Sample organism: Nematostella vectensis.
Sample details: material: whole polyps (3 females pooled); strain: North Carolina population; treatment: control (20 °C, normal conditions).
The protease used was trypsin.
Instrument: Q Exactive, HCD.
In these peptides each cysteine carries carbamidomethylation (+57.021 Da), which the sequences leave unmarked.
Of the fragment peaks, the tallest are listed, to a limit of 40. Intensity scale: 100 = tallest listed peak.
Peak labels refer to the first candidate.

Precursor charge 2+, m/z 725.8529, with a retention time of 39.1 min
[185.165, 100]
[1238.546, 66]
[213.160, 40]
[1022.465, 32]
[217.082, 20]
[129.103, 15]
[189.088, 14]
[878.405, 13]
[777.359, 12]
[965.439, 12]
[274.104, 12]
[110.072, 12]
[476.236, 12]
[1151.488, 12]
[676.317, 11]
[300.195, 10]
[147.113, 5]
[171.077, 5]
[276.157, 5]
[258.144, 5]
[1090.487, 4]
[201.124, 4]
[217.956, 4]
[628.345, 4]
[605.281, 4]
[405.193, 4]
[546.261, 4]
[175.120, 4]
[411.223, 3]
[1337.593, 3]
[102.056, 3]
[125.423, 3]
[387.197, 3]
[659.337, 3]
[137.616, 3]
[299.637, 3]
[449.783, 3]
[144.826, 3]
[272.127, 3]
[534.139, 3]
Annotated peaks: 102.056 (imm E) | 129.103 (y1-H2O) | 147.113 (y1) | 171.077 (internal ST-H2O) | 185.165 (a2) | 189.088 (internal ST) | 213.160 (b2) | 217.082 (internal SE) | 258.144 (y2-H2O) | 274.104 (internal SEG) | 276.157 (y2) | 300.195 (b3) | 405.193 (y3) | 411.223 (b4-H2O) | 476.236 (y4) | 605.281 (y5) | 676.317 (y6) | 777.359 (y7) | 878.405 (y8) | 965.439 (y9) | 1022.465 (y10) | 1151.488 (y11) | 1238.546 (y12) | 1337.593 (y13)
Candidate: LVSEGSTTAEAEEK
Certainty: 99%
Molecular formula: C59H99N15O27; Monoisotopic mass: 1449.6835 Da; Precursor error: +5.3 ppm; Explained intensity: 87%; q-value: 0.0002; Measured neutral mass: 1449.691 Da; Residues whose order the peaks leave open: none